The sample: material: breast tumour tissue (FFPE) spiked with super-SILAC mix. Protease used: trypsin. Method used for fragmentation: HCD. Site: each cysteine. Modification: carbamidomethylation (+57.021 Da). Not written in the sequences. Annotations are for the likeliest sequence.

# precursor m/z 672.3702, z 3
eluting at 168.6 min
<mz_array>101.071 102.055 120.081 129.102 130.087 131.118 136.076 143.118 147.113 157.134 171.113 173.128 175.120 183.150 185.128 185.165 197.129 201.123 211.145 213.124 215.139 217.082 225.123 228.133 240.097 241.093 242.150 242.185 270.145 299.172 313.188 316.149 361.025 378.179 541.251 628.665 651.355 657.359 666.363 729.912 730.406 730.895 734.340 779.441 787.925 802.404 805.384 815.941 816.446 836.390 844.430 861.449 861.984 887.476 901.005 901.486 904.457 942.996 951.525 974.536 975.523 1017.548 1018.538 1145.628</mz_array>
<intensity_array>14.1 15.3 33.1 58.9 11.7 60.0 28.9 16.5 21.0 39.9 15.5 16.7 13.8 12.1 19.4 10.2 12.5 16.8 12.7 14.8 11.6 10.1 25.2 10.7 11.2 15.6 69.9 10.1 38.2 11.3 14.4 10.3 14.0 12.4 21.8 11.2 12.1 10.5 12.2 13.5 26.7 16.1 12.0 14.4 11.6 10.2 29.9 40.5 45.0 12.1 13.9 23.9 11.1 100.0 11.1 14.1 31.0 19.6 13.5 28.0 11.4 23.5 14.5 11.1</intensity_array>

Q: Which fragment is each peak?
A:
  147.113 y(1)
  378.179 y(3)
  734.340 y(6)
  805.384 y(7)
  904.457 y(8)
  1017.548 y(9)
  1145.628 y(10)
  729.912 y(13)++
  779.441 y(14)++
  887.476 y(16)++
  242.150 b(2)
  129.102 y(1)-H2O
  130.087 y(1)-NH3
  201.123 y(2)-NH3
  942.996 y(17)-NH3++
  225.123 b(2)-NH3
  666.363 parent-H2O+++
  316.149 int SEV
  101.071 immonium Q
  102.055 immonium E

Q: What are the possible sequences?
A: LQSEVAELKIVADQLCAK
Certainty: 0.99

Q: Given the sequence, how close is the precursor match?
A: The deviation from the calculated m/z of 672.3662 is +5.9 ppm.

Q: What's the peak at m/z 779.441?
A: The peak at m/z 779.441 comes from y(14)++, that is, the last 14 residues (VAELKIVADQLCAK), charge 2+.

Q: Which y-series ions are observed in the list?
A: y1, y3, y6, y7, y8, y9, y10, y13, y14 and y16.